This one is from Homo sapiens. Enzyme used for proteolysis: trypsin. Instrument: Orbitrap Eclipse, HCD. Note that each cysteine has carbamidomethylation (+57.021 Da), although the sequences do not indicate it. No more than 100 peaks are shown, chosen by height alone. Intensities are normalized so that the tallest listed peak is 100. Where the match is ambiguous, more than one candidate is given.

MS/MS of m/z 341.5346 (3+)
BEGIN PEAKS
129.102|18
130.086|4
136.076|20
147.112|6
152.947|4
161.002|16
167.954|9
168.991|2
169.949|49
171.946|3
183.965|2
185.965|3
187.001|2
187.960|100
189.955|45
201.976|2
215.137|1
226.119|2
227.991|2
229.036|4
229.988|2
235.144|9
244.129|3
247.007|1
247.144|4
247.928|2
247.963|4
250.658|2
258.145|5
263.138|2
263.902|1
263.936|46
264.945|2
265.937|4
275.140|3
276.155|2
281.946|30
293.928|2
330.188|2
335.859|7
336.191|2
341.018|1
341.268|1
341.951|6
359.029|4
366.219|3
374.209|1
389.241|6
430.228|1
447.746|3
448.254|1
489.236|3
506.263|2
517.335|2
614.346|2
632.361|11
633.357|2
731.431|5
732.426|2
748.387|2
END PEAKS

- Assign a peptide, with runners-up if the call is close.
  KYVDKLEK, probability 99%

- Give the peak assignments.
  147.112 (y1), 276.155 (y2), 389.241 (y3), 517.335 (y4), 632.361 (y5), 731.431 (y6), 366.219 (y6(2+)), 447.746 (y7(2+)), 506.263 (b4), 129.102 (y1-H2O), 130.086 (y1-NH3), 258.145 (y2-H2O), 250.658 (y4-NH3(2+)), 614.346 (y5-H2O), 275.140 (b2-NH3), 374.209 (b3-NH3), 489.236 (b4-NH3), 430.228 (b7-NH3(2+)), 335.859 (precursor-NH3(3+)), 136.076 (immonium Y), 336.191 (precursor-NH3(3+) M+1)

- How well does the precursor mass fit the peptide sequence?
  The m/z calculates to 341.5342, so the error is +1.1 ppm.

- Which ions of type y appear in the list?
  y1, y2, y3, y4, y5, y6 and y7.

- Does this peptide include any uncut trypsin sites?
  It contains 2, located after K1 and K5.

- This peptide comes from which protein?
  Ubiquitin carboxyl-terminal hydrolase 5 (USP5, P45974), residues 353 to 360.